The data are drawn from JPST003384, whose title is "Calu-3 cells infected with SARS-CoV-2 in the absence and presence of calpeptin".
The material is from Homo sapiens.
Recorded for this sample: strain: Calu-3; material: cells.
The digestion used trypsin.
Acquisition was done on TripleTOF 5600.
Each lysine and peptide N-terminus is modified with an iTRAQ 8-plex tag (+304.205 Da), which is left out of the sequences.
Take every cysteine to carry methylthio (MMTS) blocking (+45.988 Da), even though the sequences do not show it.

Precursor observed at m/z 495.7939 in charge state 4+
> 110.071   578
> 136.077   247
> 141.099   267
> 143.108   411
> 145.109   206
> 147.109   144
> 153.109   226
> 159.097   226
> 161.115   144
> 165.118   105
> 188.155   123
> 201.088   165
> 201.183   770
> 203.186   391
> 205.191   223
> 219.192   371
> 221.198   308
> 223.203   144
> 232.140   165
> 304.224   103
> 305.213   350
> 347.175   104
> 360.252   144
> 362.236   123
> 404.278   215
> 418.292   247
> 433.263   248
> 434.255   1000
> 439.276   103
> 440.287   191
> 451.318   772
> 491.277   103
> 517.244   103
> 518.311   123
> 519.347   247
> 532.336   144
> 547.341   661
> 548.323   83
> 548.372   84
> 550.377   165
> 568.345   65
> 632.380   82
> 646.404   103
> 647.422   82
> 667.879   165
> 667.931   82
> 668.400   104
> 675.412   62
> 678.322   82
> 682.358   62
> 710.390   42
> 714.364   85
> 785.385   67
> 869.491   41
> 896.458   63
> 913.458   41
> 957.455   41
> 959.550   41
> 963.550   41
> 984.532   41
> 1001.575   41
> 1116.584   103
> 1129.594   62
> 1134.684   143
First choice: EIVAEAERLDVK
Estimated probability: 99%
Also possible: none found
Calculated mass: 1979.1513 Da; Explained intensity: 29%; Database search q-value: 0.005; Protein match: Eukaryotic translation initiation factor 5 (EIF5, P55010); Protein positions: 262-273; Protein's organism: Homo sapiens; Residues whose order the peaks leave open: A4-E5, A6-D10
Matched peaks: intact tag at 305.213, b1 at 434.255, y1 at 451.318, a2 at 519.347, b2 at 547.341, y2 at 550.377, b3 at 646.404, y9^2+ at 667.879, y7 at 1134.684